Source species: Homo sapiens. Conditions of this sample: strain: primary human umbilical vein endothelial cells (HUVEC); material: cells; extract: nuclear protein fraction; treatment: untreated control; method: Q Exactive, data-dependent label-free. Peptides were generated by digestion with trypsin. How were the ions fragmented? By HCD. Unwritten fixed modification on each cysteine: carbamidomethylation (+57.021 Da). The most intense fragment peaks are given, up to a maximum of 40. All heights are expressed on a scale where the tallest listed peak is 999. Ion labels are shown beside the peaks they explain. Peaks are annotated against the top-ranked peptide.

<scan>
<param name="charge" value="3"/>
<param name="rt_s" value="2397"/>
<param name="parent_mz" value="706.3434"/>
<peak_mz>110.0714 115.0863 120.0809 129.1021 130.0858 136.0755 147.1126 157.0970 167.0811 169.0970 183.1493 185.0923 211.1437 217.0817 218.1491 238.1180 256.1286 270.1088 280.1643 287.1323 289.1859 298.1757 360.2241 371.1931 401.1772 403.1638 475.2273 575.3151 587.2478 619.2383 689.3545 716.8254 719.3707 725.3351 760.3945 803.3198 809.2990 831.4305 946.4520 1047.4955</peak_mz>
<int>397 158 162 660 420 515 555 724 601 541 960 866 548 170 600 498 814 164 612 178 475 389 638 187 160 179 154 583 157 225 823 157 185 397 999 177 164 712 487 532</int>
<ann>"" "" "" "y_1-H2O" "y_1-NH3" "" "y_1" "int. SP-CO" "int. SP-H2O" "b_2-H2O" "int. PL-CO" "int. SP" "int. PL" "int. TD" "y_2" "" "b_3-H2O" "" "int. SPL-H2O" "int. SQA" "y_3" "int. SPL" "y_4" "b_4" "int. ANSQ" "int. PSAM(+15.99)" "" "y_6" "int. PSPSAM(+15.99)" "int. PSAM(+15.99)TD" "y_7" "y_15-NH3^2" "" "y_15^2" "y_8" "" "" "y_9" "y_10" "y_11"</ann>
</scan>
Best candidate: VSSPLPSPSAM(+15.99)TDAANSQAAAK
ID confidence: 99%
Molecular formula: C87H145N25O34S; Calculated monoisotopic mass: 2116.0106 Da; Precursor mass error: -1.1 ppm; Explained intensity: 86%; Bonds covered: 12 of 21; Protein: Transcriptional repressor p66-beta (GATAD2B, Q8WXI9); Protein positions: 332-353; Observed mass: 2116.008 Da